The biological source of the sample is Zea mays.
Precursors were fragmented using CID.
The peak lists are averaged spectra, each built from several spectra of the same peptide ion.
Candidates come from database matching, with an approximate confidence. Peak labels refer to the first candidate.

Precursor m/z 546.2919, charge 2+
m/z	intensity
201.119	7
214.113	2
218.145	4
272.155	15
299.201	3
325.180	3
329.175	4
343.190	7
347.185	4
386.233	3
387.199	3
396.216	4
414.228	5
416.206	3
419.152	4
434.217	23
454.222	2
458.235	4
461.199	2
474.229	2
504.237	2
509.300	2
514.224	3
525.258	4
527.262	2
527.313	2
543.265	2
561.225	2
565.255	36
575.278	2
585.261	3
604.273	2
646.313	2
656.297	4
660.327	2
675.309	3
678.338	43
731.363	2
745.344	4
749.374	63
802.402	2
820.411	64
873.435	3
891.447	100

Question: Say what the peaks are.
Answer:
218.145 y2 +AK
347.185 y3 +E
434.217 y4 +S
565.255 y5 +M
678.338 y6 +L
749.374 y7 +A
820.411 y8 +A
891.447 y9 +A
201.119 b2 +SL
272.155 b3 +A
343.190 b4 +A
414.228 b5 +A
527.313 b6 +L
329.175 y3-H2O
416.206 y4-H2O
660.327 y6-H2O
731.363 y7-H2O
802.402 y8-H2O
873.435 y9-H2O
325.180 b4-H2O
396.216 b5-H2O
509.300 b6-H2O
386.233 a5
214.113 AAA internal
387.199 AALM internal
419.152 MSEA internal
461.199 LMSE internal

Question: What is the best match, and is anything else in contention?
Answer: SLAAALMSEAK (prob. 0.99)

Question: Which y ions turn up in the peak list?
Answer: y2, y3, y4, y5, y6, y7, y8 and y9.